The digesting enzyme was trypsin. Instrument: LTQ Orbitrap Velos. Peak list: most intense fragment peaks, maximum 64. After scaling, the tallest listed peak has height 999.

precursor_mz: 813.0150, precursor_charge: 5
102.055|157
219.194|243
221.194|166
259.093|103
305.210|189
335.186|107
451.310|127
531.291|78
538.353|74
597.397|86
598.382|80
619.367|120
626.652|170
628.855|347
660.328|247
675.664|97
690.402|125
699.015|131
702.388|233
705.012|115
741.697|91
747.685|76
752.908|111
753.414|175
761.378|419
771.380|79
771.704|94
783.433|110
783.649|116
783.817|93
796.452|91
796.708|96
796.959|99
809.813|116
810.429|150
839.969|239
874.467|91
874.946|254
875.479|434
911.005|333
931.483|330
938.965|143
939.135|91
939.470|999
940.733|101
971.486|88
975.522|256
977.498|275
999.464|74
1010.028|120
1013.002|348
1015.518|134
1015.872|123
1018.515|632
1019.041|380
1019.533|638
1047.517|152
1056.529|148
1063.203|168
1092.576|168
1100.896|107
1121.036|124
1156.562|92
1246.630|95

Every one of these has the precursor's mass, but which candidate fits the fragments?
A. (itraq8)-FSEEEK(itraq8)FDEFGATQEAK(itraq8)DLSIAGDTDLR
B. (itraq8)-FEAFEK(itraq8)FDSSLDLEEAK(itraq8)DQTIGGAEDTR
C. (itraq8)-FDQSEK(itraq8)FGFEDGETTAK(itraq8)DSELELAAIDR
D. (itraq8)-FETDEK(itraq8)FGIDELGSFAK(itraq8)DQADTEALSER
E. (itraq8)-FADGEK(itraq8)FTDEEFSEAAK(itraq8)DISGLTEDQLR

E fits best. Tally of matched b and y ions: 5 for A, 2 for B, 0 for C, 1 for D and 26 for E.

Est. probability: 99%
Annotation: y4 at 531.29; y5 +E at 660.33; y6 +T at 761.38; y7 +L at 874.47; y8 +G at 931.48; y9 +S at 1018.52; y11 +DI at 1246.63; y12(2+) +K(itraq8) at 839.97; y13(2+) +A at 875.48; y14(2+) +A at 911.01; y15(2+) +E at 975.52; y16(2+) +S at 1019.04; y17(2+) +F at 1092.58; b6(2+) at 628.86; b7(2+) +F at 702.39; b8(2+) +T at 752.91; b9(2+) +D at 810.43; b10(2+) +E at 874.95; b11(2+) +E at 939.47; b12(2+) +F at 1013.00; b13(2+) +S at 1056.53; b14(2+) +E at 1121.04; b15(2+) +A at 1156.56; b18(3+) +AK(itraq8)D at 977.50; b21(3+) +ISG at 1063.20; b22(3+) +L at 1100.90; y16-H2O(2+) at 1010.03; b13-H2O(2+) at 1047.52; internal EE at 259.09; internal GEK(itraq8) at 619.37; internal K(itraq8)FTD at 796.45; immonium E at 102.06; whole tag at 305.21; b8(2+) 13C at 753.41